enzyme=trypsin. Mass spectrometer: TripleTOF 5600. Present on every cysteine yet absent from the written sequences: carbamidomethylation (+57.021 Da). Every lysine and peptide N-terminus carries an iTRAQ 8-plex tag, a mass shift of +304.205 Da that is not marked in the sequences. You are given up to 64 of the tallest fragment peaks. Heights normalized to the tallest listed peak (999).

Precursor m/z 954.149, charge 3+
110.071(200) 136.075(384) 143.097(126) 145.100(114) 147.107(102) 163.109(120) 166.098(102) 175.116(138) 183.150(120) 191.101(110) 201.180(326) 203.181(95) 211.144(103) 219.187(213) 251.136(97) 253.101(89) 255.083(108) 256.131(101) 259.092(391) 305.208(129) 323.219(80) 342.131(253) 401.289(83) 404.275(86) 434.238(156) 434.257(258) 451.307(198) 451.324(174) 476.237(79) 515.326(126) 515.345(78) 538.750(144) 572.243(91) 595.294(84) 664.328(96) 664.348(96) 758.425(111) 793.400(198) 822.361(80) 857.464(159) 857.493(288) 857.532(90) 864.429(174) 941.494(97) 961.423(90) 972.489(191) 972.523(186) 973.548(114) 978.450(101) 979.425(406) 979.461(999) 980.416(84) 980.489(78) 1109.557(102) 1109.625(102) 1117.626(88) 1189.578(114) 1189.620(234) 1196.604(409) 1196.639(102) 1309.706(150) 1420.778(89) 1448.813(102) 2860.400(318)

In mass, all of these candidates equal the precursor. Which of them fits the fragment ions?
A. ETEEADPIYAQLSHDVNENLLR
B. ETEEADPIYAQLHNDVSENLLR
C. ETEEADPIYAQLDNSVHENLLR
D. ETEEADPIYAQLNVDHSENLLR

Option: A; peptide: ETEEADPIYAQLSHDVNENLLR. Count the b and y ions that match: 16 for A, 12 for B, 12 for C and 12 for D.

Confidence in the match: 99%
Ion assignments: imm H (110.071); imm Y (136.075); y(1) (175.116); internal-PI-CO (183.150); internal-PI (211.144); internal-EE (259.092); y(3) (401.289); b(1) (434.257); y(4) (515.326); b(3) (664.348); y(6) (758.425); b(4) (793.400); y(7) (857.493); b(5) (864.429); y(16)(2+) (941.494); b(6)-H2O (961.423); y(8) (972.523); b(6) (979.461); y(9) (1109.557); b(8) (1189.578); y(10) (1196.604); y(11) (1309.706)